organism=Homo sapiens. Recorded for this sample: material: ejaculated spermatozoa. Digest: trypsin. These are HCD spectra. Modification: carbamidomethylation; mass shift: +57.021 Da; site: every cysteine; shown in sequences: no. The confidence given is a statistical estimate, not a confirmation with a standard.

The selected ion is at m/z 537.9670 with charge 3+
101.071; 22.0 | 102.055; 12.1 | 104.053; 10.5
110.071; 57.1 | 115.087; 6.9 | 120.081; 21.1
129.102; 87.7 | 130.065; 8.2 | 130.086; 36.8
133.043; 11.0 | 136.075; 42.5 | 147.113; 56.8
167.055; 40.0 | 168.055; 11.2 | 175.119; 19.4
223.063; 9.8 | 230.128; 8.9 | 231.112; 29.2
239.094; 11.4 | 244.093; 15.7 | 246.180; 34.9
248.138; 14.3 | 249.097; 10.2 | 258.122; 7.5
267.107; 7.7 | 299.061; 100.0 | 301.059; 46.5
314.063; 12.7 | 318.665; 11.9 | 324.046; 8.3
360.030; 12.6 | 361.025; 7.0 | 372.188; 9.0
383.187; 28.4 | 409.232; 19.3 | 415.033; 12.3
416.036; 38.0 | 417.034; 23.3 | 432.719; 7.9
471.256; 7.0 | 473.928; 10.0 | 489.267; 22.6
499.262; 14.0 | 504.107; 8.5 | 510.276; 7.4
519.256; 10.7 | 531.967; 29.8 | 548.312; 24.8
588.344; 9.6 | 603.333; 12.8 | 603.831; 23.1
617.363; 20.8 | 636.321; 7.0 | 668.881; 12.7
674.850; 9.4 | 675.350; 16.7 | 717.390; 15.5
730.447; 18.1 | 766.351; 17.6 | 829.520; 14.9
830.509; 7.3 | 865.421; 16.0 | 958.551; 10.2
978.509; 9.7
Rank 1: QFIQHEVIKNEVK
Match probability: 0.99
Close rivals: none close
Molecular formula: C73H118N20O21
Calculated mass: 1610.8780 Da
Explained intensity: 57%
Source protein: Sperm-associated antigen 17 (SPAG17, Q6Q759)
Position in protein: 1767-1779
Organism: Homo sapiens
Fragment matches: a1 = 101.071 | imm. E = 102.055 | imm. H = 110.071 | imm. F = 120.081 | y1-18 = 129.102 | y1-17 = 130.086 | y1 = 147.113 | internal NE = 244.093 | y2 = 246.180 | a2 = 248.138 | internal HE-18 = 249.097 | b2-18 = 258.122 | internal HE = 267.107 | b5-18^2 = 318.665 | b3-17 = 372.188 | b6-18^2 = 383.187 | b7-18^2 = 432.719 | y4-18 = 471.256 | y4 = 489.267 | b4-18 = 499.262 | prec-18^3 = 531.967 | y9^2 = 548.312 | y10-18^2 = 603.333 | y10-17^2 = 603.831 | y5 = 617.363 | b5-18 = 636.321 | y11^2 = 668.881 | b11-18^2 = 674.850 | b11-17^2 = 675.350 | y6 = 730.447 | b6-17 = 766.351 | y7 = 829.520 | b7-17 = 865.421 | y8 = 958.551 | b8-17 = 978.509